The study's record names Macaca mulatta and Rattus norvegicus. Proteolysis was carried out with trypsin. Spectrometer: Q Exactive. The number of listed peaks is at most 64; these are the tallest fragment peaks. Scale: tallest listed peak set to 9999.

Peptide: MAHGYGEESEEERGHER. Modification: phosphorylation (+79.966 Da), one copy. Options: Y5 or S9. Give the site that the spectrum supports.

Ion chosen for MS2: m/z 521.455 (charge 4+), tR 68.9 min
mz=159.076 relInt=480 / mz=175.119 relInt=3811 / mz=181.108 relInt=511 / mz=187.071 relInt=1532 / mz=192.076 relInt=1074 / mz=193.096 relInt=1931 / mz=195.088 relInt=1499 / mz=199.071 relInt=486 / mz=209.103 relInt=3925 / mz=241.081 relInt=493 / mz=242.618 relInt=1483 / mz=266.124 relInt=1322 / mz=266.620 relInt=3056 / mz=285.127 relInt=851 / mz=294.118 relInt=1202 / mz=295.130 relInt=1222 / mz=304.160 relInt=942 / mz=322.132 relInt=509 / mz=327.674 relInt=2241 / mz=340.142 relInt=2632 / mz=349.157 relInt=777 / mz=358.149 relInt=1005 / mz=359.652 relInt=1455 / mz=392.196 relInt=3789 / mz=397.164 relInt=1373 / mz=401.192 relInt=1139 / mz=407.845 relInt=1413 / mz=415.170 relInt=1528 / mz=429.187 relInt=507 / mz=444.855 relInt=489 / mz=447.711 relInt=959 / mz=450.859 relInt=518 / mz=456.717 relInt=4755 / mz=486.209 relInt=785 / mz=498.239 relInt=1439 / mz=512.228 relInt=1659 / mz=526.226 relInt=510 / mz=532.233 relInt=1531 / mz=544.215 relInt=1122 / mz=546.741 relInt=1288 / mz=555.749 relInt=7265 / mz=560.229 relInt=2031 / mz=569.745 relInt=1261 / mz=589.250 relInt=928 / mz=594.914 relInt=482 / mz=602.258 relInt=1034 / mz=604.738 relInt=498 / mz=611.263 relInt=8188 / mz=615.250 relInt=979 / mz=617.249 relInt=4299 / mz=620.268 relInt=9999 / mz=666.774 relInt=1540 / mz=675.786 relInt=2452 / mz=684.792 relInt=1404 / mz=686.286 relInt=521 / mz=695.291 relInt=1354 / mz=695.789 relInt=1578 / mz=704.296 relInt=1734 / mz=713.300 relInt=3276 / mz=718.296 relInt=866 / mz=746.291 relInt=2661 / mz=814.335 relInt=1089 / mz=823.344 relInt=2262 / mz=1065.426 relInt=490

Fits S9, not Y5: b5 at 560.229, b6 at 617.249 and b7 at 746.291. The modification is located at S9, i.e. MAHGYGEES[Phospho]EEERGHER.

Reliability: firm
Peak assignments:
mz,ion
159.076,int. GE-CO
175.119,y1
181.108,int. AH-CO
187.071,int. GE
195.088,int. HG
209.103,int. AH
266.124,int. AHG
304.160,y2
322.132,b3-H2O
327.674,y5 2+
340.142,b3
358.149,int. HGY
392.196,y6 2+
397.164,b4
415.170,int. HGYG
429.187,int. AHGY
447.711,y7-H2O 2+
456.717,y7 2+
498.239,y4
512.228,y8-H2O 2+
532.233,a5
555.749,y9-H3PO4 2+
560.229,b5
589.250,a6
604.738,y9 2+
617.249,b6
620.268,y10-H3PO4 2+
684.792,y11-H3PO4 2+
713.300,y12-H3PO4 2+
718.296,a7
746.291,b7
823.344,y14-H3PO4 2+